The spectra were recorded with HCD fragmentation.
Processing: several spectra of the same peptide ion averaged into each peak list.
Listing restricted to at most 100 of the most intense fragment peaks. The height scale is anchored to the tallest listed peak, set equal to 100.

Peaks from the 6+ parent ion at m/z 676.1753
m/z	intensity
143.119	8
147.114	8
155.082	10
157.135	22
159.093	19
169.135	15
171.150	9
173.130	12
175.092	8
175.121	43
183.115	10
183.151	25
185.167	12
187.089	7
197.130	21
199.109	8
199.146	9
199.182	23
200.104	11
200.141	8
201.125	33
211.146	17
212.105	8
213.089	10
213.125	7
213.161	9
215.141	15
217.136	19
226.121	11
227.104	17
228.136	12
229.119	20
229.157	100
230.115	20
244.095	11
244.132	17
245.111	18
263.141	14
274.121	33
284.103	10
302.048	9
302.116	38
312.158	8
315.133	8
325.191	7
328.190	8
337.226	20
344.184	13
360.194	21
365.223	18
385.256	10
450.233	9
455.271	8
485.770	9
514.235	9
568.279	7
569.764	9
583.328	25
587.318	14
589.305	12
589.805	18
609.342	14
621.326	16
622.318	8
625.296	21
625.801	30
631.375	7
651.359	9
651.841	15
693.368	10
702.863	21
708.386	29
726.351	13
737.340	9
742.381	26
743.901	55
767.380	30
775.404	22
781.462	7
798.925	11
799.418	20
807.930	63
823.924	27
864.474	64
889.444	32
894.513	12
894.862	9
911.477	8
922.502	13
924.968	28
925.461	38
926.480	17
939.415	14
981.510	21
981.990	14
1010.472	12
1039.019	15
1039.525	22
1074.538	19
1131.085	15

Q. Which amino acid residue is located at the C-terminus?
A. The residue is arginine (R).

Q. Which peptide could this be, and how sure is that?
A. WQHAVDMAAQLGADALILADLAMLEYAAERYPHIER
Estimated confidence: 99%

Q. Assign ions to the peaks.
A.
  175.121 y1
  651.359 y5
  485.770 y7++
  621.326 y10++
  702.863 y11++
  767.380 y12++
  823.924 y13++
  889.444 y14++
  924.968 y15++
  981.510 y16++
  1039.019 y17++
  1074.538 y18++
  1131.085 y19++
  622.318 b5
  737.340 b6
  939.415 b8
  1010.472 b9
  569.764 b10++
  244.095 internal GAD
  274.121 internal MAA
  315.133 internal GADA
  159.093 imm W
  925.461 y15++ M+1
  1039.525 y17++ M+1

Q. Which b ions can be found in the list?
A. b5, b6, b8, b9 and b10.

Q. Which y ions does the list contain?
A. y1, y5, y7, y10, y11, y12, y13, y14, y15, y16, y17, y18 and y19.

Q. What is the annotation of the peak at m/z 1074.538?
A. The m/z 1074.538 peak is y18++, meaning the last 18 residues (ADLAMLEYAAERYPHIER), charge 2+.